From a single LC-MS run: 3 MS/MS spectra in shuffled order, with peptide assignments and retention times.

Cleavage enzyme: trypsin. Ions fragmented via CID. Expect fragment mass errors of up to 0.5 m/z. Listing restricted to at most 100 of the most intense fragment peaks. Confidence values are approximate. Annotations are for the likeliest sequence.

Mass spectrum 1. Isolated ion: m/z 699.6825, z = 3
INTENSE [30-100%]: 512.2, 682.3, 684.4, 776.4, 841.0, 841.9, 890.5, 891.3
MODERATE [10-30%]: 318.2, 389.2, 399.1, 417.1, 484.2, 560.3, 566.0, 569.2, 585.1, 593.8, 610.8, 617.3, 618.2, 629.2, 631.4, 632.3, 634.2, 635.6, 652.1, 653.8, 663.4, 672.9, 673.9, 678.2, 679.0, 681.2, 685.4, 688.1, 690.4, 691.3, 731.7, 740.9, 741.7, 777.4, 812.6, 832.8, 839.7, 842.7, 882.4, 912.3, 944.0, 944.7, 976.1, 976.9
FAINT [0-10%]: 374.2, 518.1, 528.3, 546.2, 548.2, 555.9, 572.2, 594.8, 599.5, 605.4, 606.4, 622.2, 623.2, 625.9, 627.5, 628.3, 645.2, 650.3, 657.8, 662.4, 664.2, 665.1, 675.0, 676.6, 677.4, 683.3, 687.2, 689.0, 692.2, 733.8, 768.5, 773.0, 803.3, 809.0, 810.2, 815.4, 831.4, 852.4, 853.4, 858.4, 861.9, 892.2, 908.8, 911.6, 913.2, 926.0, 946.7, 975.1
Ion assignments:
548.2	y5
560.3	y10++
610.8	y11++ +T
684.4	y12++ +M(+15.99)
740.9	y13++ +L
776.4	y14++ +A
841.0	y15++ +E
890.5	y16++ +V
318.2	b3 +FGI
546.2	b5 +VE
617.3	b6 +A
528.3	b5-H2O
What it could be: {"FGIVEALM(+15.99)TTVHSM(+15.99)TATQK": "98%"}
RT (min): 59.8

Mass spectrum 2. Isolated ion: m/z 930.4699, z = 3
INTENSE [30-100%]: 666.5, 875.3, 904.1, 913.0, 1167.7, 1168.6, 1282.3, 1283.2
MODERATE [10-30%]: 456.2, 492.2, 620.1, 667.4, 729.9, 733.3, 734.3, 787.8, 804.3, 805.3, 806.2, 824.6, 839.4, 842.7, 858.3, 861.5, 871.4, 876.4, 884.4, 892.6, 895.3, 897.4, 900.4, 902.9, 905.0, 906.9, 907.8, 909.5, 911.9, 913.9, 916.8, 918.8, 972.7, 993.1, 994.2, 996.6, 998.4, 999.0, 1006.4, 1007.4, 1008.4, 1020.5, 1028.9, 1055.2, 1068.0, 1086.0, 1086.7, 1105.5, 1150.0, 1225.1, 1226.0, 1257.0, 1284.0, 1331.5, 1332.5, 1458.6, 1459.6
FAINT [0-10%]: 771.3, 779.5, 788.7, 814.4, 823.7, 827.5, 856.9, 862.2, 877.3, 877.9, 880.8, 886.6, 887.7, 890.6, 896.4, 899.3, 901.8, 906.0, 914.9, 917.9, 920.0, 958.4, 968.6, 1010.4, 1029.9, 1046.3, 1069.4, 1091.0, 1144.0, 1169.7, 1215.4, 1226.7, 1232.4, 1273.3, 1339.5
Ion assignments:
492.2	y4
733.3	y6 +LQ
804.3	y7 +A
875.3	y8 +A
1006.4	y9 +M
1105.5	y10 +V
1331.5	y12 +PE
666.5	y12++
787.8	y14++ +KD
861.5	y15++ +F
1167.7	y21++
1225.1	y22++ +D
1282.3	y23++ +N
456.2	b4
1215.4	b11
1458.6	b13 +KD
729.9	b13++
892.6	b16++ +PEV
958.4	b17++ +M
1028.9	b19++ +AA
858.3	y8-NH3
876.4	y8 iso1
1332.5	y12 iso1
What it could be: {"ILNDPELMAAFKDPEVMAALQDVMK": "99%"}
RT (min): 89.2

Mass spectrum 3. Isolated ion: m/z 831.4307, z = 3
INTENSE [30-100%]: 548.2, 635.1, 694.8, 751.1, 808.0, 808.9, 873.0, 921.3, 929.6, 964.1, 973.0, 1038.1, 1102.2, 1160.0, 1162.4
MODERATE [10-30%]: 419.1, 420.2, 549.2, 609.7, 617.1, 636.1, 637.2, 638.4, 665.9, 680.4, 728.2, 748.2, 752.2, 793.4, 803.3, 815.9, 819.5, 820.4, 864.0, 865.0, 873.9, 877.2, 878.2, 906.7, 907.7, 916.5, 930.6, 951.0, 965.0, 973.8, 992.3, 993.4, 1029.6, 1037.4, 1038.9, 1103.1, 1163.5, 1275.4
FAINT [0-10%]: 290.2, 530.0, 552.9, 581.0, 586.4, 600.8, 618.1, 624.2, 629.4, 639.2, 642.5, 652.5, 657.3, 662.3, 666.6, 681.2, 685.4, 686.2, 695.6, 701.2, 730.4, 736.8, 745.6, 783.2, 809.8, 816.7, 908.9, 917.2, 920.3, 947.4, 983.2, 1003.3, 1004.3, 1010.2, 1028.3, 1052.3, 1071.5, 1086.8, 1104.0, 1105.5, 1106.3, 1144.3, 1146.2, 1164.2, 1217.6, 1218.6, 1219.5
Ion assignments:
290.2	y2 +DR
419.1	y3 +E
548.2	y4 +E
635.1	y5 +S
748.2	y6 +L
877.2	y7 +E
992.3	y8 +D
1105.5	y9 +L
1162.4	y10 +G
1275.4	y11 +L
638.4	y11++
662.3	b5
1003.3	b8 +DII
552.9	b9++ +T
1217.6	b10 +I
609.7	b10++
665.9	b11++ +L
751.1	b13++ +GL
808.9	b14++ +D
873.0	b15++ +E
929.6	b16++ +L
973.0	b17++ +S
1037.4	b18++ +E
1102.2	b19++ +E
1160.0	b20++ +D
617.1	y5-H2O
864.0	b15-H2O++
964.1	b17-H2O++
694.8	y12++ or b12++
549.2	y4 iso1
636.1	y5 iso1
1106.3	y9 iso1
1163.5	y10 iso1
1218.6	b10 iso1
What it could be: {"YKELQDIITILGLDELSEEDR": "99%"}
RT (min): 88.2